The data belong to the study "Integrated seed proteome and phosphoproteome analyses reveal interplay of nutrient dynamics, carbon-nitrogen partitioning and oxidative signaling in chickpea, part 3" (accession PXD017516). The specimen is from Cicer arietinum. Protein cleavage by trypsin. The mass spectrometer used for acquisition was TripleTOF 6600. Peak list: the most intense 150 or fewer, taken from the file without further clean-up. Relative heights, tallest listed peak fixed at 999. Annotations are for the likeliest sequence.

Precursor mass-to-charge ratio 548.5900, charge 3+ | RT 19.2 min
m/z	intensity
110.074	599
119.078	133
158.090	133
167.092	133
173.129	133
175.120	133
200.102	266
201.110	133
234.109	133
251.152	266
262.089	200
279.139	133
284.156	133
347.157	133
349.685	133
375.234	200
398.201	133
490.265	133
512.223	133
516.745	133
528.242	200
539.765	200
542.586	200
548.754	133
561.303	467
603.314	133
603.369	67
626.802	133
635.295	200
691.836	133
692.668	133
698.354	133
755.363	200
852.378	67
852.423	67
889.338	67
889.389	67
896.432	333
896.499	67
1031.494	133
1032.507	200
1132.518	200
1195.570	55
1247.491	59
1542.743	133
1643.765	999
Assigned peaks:
y1 175.120
y3 375.234
y4 490.265
y5 561.303
y6 698.354
y6^2 349.685
y9 1031.494
y10 1132.518
y11^2 635.295
y12^2 691.836
y13 1542.743
b2 262.089
b4 512.223
b7 889.389
y1-NH3 158.090
y11-NH3^2 626.802
p-H2O^3 542.586
p 1643.765
internal LH 251.152
imm(H) 110.074
Ranking:
1. TC(+57.02)LHTFEGHADTVR (99%)
Mods: carbamidomethylation on C2; Monoisotopic mass: 1642.7522 Da; Precursor error: -2.4 ppm; Explained intensity: 57%; Protein: Phospholipase A-2-activating protein (LOC101491071, A0A1S2YNF1); Organism: Cicer arietinum; Observed mass: 1642.748 Da; Stretches of unproven order: F6-E7, T12-V13